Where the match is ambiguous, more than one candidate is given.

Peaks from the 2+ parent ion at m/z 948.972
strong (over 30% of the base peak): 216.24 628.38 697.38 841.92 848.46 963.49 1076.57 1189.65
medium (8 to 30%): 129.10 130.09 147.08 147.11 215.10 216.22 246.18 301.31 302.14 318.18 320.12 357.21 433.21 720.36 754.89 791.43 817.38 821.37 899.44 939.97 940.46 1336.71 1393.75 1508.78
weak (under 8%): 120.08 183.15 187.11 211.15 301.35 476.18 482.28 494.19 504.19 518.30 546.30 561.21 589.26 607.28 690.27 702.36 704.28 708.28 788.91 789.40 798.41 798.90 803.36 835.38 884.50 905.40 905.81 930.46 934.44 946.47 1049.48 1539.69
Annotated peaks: 147.11 y(1), 246.18 y(2), 628.38 y(5), 791.43 y(6), 848.46 y(7), 963.49 y(8), 1076.57 y(9), 1189.65 y(10), 1336.71 y(11), 1393.75 y(12), 697.38 y(12)²⁺, 1508.78 y(13), 754.89 y(13)²⁺, 798.41 y(14)²⁺, 841.92 y(15)²⁺, 899.44 y(16)²⁺, 215.10 b(2), 302.14 b(3), 504.19 b(5), 561.21 b(6), 708.28 b(7), 821.37 b(8), 934.44 b(9), 1049.48 b(10), 129.10 y(1)-H2O, 130.09 y(1)-NH3, 357.21 y(3)-H2O, 946.47 y(8)-NH3, 789.40 y(14)-H2O²⁺, 690.27 b(7)-H2O, 803.36 b(8)-H2O, 817.38 b(15)-H2O²⁺, 187.11 a(2), 939.97 precursor-H2O²⁺, 940.46 precursor-NH3²⁺, 318.18 int(GFL), 320.12 int(N(+0.98)GF), 433.21 int(N(+0.98)GFL), 482.28 int(PREV), 120.08 imm. F
Putative peptide: VDSSN(+0.98)GFLIDGYPREVK
How sure: very strong, 99%
Modified residues: deamidation on N5; Formula: C84H129N21O29; Calculated monoisotopic mass: 1895.9265 Da; Cleavages seen: 14 of 16; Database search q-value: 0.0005; From protein: Adenylate kinase isoenzyme 1 (Ak1, Q9R0Y5); Protein positions: 84-100; Precursor neutral mass: 1895.929 Da; Order taken from the database: P13-E15

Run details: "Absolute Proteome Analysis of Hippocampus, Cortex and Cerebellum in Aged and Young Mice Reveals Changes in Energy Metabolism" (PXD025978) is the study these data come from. The sample was obtained from Mus musculus. Sample details: strain: C57BL/10J; extract: SDS lysate, MED FASP LysC and trypsin digest. Digestion was done with trypsin. How were the spectra acquired? On Q Exactive HF, using HCD.